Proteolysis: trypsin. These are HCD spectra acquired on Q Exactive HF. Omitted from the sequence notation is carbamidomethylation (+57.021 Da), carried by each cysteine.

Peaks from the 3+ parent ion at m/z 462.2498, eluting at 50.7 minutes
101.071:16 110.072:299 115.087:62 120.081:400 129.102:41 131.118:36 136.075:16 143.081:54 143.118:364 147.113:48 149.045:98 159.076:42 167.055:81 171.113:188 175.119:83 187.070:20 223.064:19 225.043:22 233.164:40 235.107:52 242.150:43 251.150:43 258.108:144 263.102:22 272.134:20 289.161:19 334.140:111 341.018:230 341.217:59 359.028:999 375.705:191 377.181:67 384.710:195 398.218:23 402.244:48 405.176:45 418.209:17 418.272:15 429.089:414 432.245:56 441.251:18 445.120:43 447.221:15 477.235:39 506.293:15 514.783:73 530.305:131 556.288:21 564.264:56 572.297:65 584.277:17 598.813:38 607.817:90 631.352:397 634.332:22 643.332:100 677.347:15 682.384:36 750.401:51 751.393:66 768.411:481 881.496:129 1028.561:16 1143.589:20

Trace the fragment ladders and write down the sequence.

Precursor record: m/z 462.2498 | charge 3+ | neutral mass 1383.728 Da.

Reading from the C-terminal end, the y series starts at water plus a proton (19.018):
y1 175.119: +156.101 = R
y2 289.161: +114.042 = N
y3 402.244: +113.083 = L/I
y4 530.305: +128.061 = Q
y5 631.352: +101.047 = T
y6 768.411: +137.059 = H
y7 881.496: +113.085 = L/I
y8 1028.561: +147.065 = F
y9 1143.589: +115.028 = D
From the last y ion to the whole peptide (MH+): 241.15 = tentatively L/I + Q, order unknown

Starting from a proton (1.007), the b series reads from the N-terminus:
b2 171.113: +170.106 = tentatively A + V, or G + L/I, order unknown
b3 242.150: +71.037 = A

Partial sequence: {170.106}ADFLHTQLNR. L stands for leucine or isoleucine, which have the same mass.

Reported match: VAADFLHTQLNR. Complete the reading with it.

VA accounts for the 170.106 gap (calc. 170.106).
Peptide mass: 1383.726 Da (calculated).

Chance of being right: 0.99
Fragment annotation: {"101.07": "immonium Q", "110.07": "immonium H", "115.09": "int(AA-CO)", "120.08": "immonium F", "143.08": "int(AA)", "143.12": "a(2)", "159.08": "int(AD-CO)", "171.11": "b(2)", "175.12": "y(1)", "187.07": "int(AD)", "235.11": "int(DF-CO)", "242.15": "b(3)", "251.15": "int(LH)", "258.11": "int(AAD)", "263.10": "int(DF)", "272.13": "y(2)-NH3", "289.16": "y(2)", "334.14": "int(ADF)", "375.71": "y(6)-H2O++", "384.71": "y(6)++", "398.22": "int(FLH)", "402.24": "y(3)", "405.18": "int(AADF)", "432.25": "y(7)-H2O++", "441.25": "y(7)++", "447.22": "int(ADFL)", "514.78": "y(8)++", "530.31": "y(4)", "572.30": "y(9)++", "598.81": "y(10)-H2O++", "607.82": "y(10)++", "631.35": "y(5)", "634.33": "y(11)-H2O++", "643.33": "y(11)++", "750.40": "y(6)-H2O", "768.41": "y(6)", "881.50": "y(7)", "1028.56": "y(8)", "1143.59": "y(9)"}